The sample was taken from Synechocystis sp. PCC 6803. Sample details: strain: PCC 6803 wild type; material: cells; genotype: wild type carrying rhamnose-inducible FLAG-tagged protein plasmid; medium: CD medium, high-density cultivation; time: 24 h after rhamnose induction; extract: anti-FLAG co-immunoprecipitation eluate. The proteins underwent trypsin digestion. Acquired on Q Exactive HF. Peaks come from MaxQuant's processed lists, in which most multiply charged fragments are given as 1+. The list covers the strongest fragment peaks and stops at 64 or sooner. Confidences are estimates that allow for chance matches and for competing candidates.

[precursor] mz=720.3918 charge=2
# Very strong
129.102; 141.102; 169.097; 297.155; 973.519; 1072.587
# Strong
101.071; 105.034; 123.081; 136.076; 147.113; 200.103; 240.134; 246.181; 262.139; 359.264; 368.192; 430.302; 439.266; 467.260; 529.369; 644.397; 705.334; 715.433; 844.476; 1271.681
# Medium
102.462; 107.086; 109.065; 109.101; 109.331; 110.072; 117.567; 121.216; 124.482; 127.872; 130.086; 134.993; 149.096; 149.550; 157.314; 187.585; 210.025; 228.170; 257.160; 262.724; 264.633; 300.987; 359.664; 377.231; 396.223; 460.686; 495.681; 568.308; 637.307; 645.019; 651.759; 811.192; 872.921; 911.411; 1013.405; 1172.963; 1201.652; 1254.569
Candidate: APAQVEEADVAIVK (confident)
Formula: C63H106N16O22; Intensity explained: 69%; Cleavages seen: 12 of 13; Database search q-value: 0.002; Protein: Sll1873 protein (sll1873, P74135); Location: 21-34; Protein's organism: Synechocystis sp.; Neutral mass: 1438.769 Da
Peaks accounted for: immonium Q = 101.071, y1-H2O = 129.102, y1-NH3 = 130.086, a2 = 141.102, y1 = 147.113, b2 = 169.097, internal AQ = 200.103, y2-H2O = 228.170, b3 = 240.134, y2 = 246.181, internal PAQ = 297.155, y3 = 359.264, b4 = 368.192, internal PAQV = 396.223, y4 = 430.302, a5 = 439.266, b5 = 467.260, y5 = 529.369, y6 = 644.397, y7 = 715.433, y8 = 844.476, b9 = 911.411, y9 = 973.519, y10 = 1072.587, y12 = 1271.681